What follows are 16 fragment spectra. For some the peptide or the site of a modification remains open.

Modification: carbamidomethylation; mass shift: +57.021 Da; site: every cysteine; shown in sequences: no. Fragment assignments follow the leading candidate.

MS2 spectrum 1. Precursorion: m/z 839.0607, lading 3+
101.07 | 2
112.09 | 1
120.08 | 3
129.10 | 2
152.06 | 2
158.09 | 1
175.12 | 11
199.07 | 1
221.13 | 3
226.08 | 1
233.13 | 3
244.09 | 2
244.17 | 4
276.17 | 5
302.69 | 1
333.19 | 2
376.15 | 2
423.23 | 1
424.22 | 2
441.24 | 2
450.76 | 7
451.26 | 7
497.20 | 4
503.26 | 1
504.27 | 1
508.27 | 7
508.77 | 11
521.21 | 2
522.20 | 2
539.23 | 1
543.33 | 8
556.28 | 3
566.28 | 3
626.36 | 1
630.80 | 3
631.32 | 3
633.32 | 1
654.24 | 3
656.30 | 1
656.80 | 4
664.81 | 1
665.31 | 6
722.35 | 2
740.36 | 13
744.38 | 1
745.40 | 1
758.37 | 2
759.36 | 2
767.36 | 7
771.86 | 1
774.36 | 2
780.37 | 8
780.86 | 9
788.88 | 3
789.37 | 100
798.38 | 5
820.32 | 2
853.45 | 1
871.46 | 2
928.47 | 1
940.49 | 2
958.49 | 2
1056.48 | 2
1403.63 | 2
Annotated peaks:
175.12: y1+
543.33: y5+
276.17: y2+
1056.48: y10+
958.49: y10-H3PO4+
333.19: y3+
101.07: imm. Q
244.09: b2+
871.46: y9-H3PO4+
226.08: b2-H2O+
112.09: imm. R-NH3
158.09: y1-NH3+
626.36: y6-H3PO4+
Proposed peptides:
  ENTSGPRPYAQTGVSGTST(ph)PIGTR selected as M+1 [75%]
  ENTSGPRPYAQTGVSGTS(ph)TPIGTR selected as M+1 [5%]
  ENTSGPRPYAQTGVSGT(ph)STPIGTR selected as M+1 [5%]

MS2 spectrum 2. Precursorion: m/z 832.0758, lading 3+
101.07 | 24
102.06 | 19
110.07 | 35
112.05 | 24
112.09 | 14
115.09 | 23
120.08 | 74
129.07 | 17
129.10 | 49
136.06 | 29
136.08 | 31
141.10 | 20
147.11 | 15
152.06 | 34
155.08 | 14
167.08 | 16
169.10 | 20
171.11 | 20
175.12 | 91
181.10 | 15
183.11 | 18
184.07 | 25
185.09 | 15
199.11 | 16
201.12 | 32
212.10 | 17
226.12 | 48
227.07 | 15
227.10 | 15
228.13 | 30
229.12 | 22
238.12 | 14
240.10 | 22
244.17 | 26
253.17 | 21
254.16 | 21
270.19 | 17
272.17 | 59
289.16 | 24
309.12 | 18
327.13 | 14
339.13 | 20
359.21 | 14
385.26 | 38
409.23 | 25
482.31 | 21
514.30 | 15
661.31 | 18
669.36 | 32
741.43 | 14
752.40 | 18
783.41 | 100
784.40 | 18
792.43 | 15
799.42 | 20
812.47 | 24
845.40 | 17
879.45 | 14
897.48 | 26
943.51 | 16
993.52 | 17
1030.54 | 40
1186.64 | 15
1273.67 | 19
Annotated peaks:
175.12: y1+
1030.54: y9+
385.26: y3+
897.48: b9-H3PO4+
812.47: y7+
101.07: imm. Q
253.17: b2-NH3+
1273.67: y12+
102.06: imm. E
270.19: b2+
943.51: y8+
514.30: y4+
1186.64: y11+
112.09: imm. R-NH3
741.43: y6+
Proposed peptides:
  LRPTSGTTT(ph)PQSGVSMANLEPLR selected as M+1 [40%]
  LRPTS(ph)GTTTPQSGVSMANLEPLR selected as M+1 [15%]
  LRPTSGTT(ph)TPQSGVSMANLEPLR selected as M+1 [15%]
  LRPTSGT(ph)TTPQSGVSMANLEPLR selected as M+1 [15%]

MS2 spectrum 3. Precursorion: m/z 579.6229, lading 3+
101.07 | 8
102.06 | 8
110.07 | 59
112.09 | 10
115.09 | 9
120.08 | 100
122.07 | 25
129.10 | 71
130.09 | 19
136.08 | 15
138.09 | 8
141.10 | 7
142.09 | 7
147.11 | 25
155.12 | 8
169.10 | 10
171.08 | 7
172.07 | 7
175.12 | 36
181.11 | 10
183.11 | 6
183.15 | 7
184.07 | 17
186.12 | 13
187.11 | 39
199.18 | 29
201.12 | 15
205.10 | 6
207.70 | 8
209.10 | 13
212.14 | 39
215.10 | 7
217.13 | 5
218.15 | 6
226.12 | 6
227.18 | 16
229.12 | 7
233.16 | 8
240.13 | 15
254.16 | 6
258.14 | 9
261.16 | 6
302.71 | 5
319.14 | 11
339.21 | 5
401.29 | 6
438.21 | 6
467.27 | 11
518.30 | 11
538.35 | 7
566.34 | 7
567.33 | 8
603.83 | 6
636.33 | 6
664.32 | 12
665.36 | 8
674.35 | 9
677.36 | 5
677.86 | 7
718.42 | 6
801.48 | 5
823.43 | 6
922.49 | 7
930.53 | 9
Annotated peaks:
120.08: imm. F
129.10: y1-H2O+
147.11: y1+
130.09: y1-NH3+
319.14: int(FGN)
518.30: y9++
258.14: y2-H2O+
102.06: imm. E
677.86: y12++ iso1
922.49: y8+
171.08: b2-H3PO4+
603.83: y11++
718.42: y6+
677.36: y12++
Proposed peptides:
  TS(ph)IFGNLGFGKKEEK selected as M+2 [75%]
  T(ph)SIFGNLGFGKKEEK selected as M+2 [15%]

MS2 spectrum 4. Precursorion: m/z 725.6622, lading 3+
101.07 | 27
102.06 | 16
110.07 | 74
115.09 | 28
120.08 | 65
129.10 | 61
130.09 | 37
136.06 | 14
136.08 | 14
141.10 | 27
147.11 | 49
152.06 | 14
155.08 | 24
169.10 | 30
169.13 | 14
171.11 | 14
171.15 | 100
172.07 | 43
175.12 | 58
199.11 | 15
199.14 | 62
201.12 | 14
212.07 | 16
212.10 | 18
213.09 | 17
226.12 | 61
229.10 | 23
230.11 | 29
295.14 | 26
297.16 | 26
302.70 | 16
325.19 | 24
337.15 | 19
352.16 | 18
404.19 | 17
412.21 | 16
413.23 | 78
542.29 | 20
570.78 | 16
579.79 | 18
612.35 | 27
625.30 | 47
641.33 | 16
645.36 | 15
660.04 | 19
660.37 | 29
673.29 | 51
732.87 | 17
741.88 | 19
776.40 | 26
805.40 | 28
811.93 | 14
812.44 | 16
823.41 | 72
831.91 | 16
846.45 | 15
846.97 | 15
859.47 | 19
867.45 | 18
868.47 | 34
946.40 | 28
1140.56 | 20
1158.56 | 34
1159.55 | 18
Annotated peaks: nothing assigned
Proposed peptides: no confident match

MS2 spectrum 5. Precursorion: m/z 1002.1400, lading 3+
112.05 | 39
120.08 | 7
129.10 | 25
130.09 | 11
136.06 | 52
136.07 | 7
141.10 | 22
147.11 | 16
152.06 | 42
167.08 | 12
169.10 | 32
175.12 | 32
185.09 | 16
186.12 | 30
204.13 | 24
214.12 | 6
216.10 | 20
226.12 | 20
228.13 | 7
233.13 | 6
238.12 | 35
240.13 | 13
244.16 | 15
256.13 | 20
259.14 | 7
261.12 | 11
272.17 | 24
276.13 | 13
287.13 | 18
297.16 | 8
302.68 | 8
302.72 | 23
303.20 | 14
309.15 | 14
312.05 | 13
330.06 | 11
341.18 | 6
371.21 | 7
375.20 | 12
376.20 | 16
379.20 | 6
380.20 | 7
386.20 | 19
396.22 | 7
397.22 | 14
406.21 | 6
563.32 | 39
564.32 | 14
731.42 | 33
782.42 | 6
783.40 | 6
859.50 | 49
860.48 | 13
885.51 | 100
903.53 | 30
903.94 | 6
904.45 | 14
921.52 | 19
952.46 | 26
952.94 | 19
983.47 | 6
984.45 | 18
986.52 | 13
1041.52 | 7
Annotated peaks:
563.32: y5+
186.12: y2-H2O+
129.10: y1-H2O+
204.13: y2+
216.10: b3+
386.20: b5+
287.13: b4+
147.11: y1+
303.20: y3+
986.52: y10+
130.09: y1-NH3+
136.07: imm. Y
259.14: a4+
Proposed peptides:
  ASGAVVGSGTNSPAPASPAAAES(ph)PASPAPYVGK selected as M+1 [65%]
  ASGAVVGSGTNS(ph)PAPASPAAAESPASPAPYVGK selected as M+1 [10%]
  ASGAVVGSGTNSPAPAS(ph)PAAAESPASPAPYVGK selected as M+1 [5%]

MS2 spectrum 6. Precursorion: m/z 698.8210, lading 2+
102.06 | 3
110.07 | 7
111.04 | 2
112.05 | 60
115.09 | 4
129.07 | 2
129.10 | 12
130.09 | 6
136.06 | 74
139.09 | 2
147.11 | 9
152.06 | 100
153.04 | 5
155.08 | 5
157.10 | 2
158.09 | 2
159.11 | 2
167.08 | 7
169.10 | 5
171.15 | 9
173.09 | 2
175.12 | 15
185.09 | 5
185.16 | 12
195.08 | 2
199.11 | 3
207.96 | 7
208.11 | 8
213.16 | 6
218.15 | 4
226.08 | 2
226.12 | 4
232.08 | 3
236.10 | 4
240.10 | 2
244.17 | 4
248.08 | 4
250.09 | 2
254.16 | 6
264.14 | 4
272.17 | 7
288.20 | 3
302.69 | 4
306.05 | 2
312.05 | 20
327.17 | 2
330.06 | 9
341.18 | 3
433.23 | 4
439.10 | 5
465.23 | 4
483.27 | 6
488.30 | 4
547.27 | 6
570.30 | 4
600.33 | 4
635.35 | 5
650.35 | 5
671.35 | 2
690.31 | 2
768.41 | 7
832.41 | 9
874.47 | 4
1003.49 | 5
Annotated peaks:
175.12: y1+
185.16: a2+
832.41: y8+
768.41: y8-CH4SO+
213.16: b2+
547.27: y5+
483.27: y5-CH4SO+
465.23: y9++
433.23: y9-CH4SO++
158.09: y1-NH3+
671.35: y7-CH4SO+
Proposed peptides:
  VLSS(ph)PPTSPGAM(ox)R selected as M+1 [30%]
  VLS(ph)SPPTSPGAM(ox)R selected as M+1 [15%]

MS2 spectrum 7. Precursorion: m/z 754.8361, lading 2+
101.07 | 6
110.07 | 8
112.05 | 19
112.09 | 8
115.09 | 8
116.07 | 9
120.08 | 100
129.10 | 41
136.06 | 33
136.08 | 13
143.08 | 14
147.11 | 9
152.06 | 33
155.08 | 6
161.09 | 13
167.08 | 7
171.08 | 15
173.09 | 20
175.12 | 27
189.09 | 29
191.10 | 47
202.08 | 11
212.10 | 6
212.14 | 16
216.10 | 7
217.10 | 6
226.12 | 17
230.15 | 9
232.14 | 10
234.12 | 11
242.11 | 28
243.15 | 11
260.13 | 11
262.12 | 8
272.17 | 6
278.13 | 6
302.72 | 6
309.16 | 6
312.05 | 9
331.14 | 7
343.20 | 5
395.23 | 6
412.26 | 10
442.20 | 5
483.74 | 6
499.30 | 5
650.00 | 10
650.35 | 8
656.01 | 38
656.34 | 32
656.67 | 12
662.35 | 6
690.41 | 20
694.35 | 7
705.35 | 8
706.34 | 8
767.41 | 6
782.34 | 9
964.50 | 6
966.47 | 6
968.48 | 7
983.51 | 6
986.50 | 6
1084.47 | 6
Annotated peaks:
120.08: imm. F
191.10: y2+
173.09: y2-H2O+
212.14: b2-H2O+
260.13: y3-H2O+
412.26: b4-H2O+
782.34: b7+
230.15: b2+
1084.47: b10+
986.50: b10-H3PO4+
278.13: y3+
499.30: b5-H3PO4+
442.20: b8++
Proposed peptides:
  KTSIS(ph)ANTSNFSTA [55%]
  KTS(ph)ISANTSNFSTA [40%]

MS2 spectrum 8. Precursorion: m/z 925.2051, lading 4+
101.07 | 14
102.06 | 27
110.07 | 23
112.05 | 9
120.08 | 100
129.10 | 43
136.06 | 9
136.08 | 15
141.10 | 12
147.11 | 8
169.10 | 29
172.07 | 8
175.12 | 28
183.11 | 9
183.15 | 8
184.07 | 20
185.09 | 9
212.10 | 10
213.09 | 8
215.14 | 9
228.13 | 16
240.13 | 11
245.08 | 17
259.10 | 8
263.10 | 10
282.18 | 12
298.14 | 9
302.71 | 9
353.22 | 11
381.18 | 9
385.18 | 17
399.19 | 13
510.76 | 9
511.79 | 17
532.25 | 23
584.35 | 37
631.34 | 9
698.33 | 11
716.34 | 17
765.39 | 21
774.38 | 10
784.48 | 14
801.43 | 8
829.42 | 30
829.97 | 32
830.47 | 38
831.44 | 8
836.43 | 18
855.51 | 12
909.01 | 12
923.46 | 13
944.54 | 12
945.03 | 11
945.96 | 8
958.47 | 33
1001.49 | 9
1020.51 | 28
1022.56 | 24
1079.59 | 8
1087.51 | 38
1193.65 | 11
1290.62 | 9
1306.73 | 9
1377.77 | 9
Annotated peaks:
129.10: y1-H2O+
584.35: y5+
829.97: y16++
102.06: imm. E
110.07: imm. H
228.13: b2+
101.07: imm. Q
784.48: y7+
855.51: y8+
909.01: y18++
944.54: y19++
1193.65: y11+
1306.73: y12+
1377.77: y13+
1079.59: y10+
147.11: y1+
Proposed peptides:
  INGDAPS(ph)RPQT(ph)PAETLASAPALALNSHASLPSRPK selected as M+2 [60%]
  INGDAPSRPQT(ph)PAET(ph)LASAPALALNSHASLPSRPK selected as M+2 [20%]
  INGDAPS(ph)RPQTPAET(ph)LASAPALALNSHASLPSRPK selected as M+2 [10%]

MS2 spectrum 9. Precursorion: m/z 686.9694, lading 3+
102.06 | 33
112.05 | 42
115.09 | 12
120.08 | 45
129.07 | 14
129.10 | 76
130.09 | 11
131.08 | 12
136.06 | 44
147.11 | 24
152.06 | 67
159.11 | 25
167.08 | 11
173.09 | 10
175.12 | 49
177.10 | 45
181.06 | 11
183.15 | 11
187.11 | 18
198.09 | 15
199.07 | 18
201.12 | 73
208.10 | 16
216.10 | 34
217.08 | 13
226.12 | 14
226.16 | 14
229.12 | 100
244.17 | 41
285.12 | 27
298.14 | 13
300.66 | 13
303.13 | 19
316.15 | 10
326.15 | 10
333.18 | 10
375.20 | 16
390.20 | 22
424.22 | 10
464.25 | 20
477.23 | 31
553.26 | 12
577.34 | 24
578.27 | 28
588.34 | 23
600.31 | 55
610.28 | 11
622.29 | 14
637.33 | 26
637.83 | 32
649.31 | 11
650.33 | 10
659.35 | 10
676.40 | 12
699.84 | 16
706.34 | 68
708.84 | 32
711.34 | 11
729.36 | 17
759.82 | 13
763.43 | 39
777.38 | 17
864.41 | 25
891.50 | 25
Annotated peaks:
229.12: b2+
129.10: y1-H2O+
201.12: a2+
706.34: y8+
216.10: int(SAG)
102.06: imm. E
708.84: y16-H3PO4++
477.23: y5+
578.27: y6+
864.41: y10+
147.11: y1+
390.20: y4+
303.13: int(TSGG)
777.38: y9+
198.09: int(SAG-H2O)
130.09: y1-NH3+
649.31: y7+
333.18: y3+
316.15: y3-NH3+
Proposed peptides:
  VEVSEPLSGS(ph)ESAGATSGGEK selected as M+1 [45%]
  VEVSEPLS(ph)GSESAGATSGGEK selected as M+1 [40%]
  VEVS(ph)EPLSGSESAGATSGGEK selected as M+1 [10%]

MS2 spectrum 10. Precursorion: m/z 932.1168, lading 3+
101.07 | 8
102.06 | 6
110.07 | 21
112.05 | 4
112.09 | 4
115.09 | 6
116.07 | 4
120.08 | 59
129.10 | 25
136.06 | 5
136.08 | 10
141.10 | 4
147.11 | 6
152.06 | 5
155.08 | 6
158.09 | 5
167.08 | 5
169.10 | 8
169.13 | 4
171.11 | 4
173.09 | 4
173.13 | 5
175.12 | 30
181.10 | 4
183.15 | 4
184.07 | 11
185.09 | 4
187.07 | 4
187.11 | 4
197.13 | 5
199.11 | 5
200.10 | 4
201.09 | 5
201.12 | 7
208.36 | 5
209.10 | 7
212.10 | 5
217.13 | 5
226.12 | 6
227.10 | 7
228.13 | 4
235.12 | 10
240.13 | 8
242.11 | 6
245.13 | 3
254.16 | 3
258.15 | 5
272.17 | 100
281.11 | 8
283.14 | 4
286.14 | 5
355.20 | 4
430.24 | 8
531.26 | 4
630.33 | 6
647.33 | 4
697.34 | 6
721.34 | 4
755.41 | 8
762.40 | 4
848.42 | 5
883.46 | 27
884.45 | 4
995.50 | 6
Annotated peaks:
272.17: y2+
120.08: imm. F
175.12: y1+
110.07: imm. H
755.41: y7+
101.07: imm. Q
209.10: b2+
155.08: int(GP)
199.11: int(PT)
158.09: y1-NH3+
112.09: imm. R-NH3
171.11: int(GL)
228.13: int(GGL)
181.10: int(PT-H2O)
200.10: int(AAG)
721.34: b15-H2O++
Proposed peptides:
  HASRNSFQSTSAAGGLANS(ph)LGPTIDPR selected as M+2 [10%]
  HASRNSFQSTS(ph)AAGGLANSLGPTIDPR selected as M+2 [10%]
  HAS(ph)RNSFQSTSAAGGLANSLGPTIDPR selected as M+2 [5%]
  HASRNS(ph)FQSTSAAGGLANSLGPTIDPR selected as M+2 [5%]

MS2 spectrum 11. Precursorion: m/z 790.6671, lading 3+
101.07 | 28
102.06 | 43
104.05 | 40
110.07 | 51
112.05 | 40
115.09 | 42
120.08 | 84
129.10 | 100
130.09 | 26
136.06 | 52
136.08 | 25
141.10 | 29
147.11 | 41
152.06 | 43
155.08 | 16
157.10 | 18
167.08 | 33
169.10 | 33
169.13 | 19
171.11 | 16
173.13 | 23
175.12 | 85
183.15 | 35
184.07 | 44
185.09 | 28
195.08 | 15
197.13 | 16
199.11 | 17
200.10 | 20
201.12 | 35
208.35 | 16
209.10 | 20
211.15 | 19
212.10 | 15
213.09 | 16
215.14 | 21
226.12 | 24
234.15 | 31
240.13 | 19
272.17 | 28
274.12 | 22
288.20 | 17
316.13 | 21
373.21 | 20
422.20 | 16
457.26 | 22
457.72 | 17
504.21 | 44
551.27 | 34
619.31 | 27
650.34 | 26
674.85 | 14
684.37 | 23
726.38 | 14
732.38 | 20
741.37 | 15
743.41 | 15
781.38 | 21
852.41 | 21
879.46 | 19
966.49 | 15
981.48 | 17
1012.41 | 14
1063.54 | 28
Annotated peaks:
129.10: y1-H2O+
136.06: b2-NH3++
504.21: b4-H3PO4+
102.06: imm. E
147.11: y1+
104.05: imm. M
551.27: y5+
234.15: y2+
130.09: y1-NH3+
650.34: y6+
852.41: y8+
781.38: y7+
457.72: b8-H3PO4++
422.20: b7-H3PO4++
1012.41: b8+
Proposed peptides:
  RMS(ph)M(ox)PLEAMSGTEAMVTTDSK selected as M+1 [45%]
  RM(ox)S(ph)MPLEAMSGTEAMVTTDSK selected as M+1 [40%]

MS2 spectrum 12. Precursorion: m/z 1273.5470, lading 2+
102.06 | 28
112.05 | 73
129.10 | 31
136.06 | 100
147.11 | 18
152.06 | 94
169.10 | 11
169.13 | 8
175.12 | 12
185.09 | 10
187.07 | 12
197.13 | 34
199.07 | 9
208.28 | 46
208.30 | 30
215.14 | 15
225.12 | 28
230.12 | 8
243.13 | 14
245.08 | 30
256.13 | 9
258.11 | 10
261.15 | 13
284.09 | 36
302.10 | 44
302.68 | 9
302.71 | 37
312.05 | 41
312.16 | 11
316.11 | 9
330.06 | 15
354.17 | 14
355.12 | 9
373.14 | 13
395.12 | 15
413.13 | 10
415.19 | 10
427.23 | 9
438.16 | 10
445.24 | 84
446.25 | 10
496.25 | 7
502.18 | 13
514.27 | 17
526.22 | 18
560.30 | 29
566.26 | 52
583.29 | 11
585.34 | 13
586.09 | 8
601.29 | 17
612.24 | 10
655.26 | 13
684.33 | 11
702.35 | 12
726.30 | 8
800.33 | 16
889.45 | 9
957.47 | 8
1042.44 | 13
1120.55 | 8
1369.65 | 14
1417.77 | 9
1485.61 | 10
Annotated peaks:
445.24: y4+
302.10: int(EGD)
284.09: int(EGD-H2O)
129.10: y1-H2O+
225.12: b2-H2O+
102.06: a1+
526.22: b5-H2O+
147.11: y1+
601.29: y6-H3PO4+
514.27: y5-H3PO4+
800.33: y7+
215.14: a2+
354.17: b3-H2O+
243.13: b2+
261.15: y2+
1042.44: b11-H2O+
655.26: b6-H2O+
702.35: y7-H3PO4+
312.16: int(PVD)
415.19: int(LEGD)
612.24: y5+
258.11: int(EAG)
316.11: int(DEA)
256.13: int(GTP)
427.23: y4-H2O+
726.30: b7-H2O+
230.12: int(AGT)
Proposed peptides:
  ELEGDEAGTGTPVDTSSVTSS(ph)PSNK selected as M+1 [90%]

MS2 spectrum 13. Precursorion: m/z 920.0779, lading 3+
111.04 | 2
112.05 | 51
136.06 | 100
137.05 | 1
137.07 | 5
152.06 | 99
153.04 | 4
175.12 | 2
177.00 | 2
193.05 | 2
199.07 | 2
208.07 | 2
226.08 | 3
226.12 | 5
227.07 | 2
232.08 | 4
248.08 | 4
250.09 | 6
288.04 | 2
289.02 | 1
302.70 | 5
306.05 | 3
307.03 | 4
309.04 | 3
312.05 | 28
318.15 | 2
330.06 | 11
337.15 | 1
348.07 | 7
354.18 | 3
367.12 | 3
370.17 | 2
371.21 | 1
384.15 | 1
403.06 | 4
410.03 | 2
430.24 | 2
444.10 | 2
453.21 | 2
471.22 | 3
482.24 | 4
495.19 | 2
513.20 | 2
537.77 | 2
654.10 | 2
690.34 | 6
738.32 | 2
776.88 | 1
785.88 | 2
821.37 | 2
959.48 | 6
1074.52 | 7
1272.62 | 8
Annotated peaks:
690.34: y8+
959.48: y11+
738.32: b7-H3PO4+
513.20: b5-H3PO4+
Proposed peptides:
  EGS(ph)EQPQPQQQPQQQPTAPSSGGSAK selected as M+1 [40%]
  EGSEQPQPQQQPQQQPT(ph)APSSGGSAK selected as M+1 [5%]

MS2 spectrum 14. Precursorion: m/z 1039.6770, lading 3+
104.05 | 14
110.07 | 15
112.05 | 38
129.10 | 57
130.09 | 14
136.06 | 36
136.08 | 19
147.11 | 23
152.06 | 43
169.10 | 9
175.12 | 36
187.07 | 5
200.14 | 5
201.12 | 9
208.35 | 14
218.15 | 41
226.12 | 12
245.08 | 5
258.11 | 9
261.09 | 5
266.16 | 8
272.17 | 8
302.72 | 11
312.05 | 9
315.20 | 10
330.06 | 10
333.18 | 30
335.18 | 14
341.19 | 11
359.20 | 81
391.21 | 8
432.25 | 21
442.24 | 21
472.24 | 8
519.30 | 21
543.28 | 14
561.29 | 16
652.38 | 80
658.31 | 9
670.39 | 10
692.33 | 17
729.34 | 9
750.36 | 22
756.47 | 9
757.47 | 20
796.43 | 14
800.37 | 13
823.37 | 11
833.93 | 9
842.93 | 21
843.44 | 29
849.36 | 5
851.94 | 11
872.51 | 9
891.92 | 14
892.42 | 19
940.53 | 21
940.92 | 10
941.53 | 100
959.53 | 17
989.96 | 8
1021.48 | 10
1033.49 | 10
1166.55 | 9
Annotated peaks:
129.10: y1-H2O+
218.15: y2+
333.18: y3+
147.11: y1+
432.25: y4+
692.33: y6+
561.29: y5+
104.05: imm. M
543.28: b5+
130.09: y1-NH3+
800.37: b8+
823.37: y7+
258.11: int(ADA)
201.12: a2+
658.31: b6+
729.34: b7+
472.24: b4+
200.14: y2-H2O+
Proposed peptides:
  LDKDADAADS(ph)GDESDMS(ph)DS(ph)EMMEVDAK [30%]
  LDKDADAADS(ph)GDES(ph)DMS(ph)DSEMMEVDAK [25%]
  LDKDADAADSGDES(ph)DMS(ph)DS(ph)EMMEVDAK [20%]
  LDKDADAADS(ph)GDES(ph)DMSDS(ph)EMMEVDAK [10%]

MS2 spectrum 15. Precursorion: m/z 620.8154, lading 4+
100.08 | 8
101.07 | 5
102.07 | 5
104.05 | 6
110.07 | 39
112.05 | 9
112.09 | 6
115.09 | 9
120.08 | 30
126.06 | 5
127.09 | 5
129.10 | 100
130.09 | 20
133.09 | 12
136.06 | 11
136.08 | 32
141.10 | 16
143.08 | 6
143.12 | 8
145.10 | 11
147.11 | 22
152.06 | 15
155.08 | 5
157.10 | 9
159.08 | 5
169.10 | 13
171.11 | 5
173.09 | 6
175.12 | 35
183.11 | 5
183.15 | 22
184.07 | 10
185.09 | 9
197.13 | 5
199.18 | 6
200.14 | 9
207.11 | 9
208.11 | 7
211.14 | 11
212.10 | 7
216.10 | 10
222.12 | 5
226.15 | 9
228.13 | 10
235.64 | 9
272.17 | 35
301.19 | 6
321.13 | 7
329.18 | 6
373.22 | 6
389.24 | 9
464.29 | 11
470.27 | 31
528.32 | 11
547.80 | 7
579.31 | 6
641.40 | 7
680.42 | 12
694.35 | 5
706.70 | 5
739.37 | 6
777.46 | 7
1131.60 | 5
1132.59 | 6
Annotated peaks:
110.07: imm. H
175.12: y1+
470.27: y4+
169.10: b3-NH3++
680.42: y6+
235.64: y4++
389.24: y7++
777.46: y7+
208.11: b2-H2O+
373.22: y3+
112.09: imm. R-NH3
101.07: a1+
Proposed peptides:
  QPKPQGHLRS(ph)PKST(ph)PPLPPTR selected as M+1 [40%]
  QPKPQGHLRS(ph)PKS(ph)TPPLPPTR selected as M+1 [20%]
  QPKPQGHLRSPKS(ph)T(ph)PPLPPTR selected as M+1 [15%]

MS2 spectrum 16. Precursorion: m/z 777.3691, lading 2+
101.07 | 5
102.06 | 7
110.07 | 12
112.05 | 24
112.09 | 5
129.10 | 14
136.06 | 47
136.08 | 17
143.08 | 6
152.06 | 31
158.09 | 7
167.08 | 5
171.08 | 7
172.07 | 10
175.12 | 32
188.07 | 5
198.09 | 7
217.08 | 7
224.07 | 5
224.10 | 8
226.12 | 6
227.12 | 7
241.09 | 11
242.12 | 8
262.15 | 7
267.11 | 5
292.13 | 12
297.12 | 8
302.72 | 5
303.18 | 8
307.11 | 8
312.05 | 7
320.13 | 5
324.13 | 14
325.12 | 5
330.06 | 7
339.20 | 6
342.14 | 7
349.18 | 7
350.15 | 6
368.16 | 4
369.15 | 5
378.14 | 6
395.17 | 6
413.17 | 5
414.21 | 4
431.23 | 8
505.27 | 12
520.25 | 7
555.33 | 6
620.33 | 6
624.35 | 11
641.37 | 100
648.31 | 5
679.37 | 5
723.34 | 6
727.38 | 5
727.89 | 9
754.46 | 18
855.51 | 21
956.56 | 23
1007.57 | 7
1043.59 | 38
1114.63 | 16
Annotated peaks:
641.37: y5+
1043.59: y9+
175.12: y1+
956.56: y8+
855.51: y7+
754.46: y6+
1114.63: y10+
241.09: b3-H3PO4+
624.35: y5-NH3+
172.07: b2+
303.18: y2+
431.23: y3+
158.09: y1-NH3+
342.14: b4-H3PO4+
339.20: int(PIQ)
413.17: b5-H3PO4+
101.07: imm. Q
112.09: imm. R-NH3
414.21: y3-NH3+
Proposed peptides:
  GNS(ph)TASTTLPIQQR [75%]
  GNST(ph)ASTTLPIQQR [25%]

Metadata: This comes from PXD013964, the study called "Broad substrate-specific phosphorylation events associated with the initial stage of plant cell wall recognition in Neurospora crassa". This sample is of Neurospora crassa origin. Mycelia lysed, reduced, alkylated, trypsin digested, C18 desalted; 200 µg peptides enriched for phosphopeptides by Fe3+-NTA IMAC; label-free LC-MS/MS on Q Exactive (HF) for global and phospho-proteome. Proteolysis: trypsin.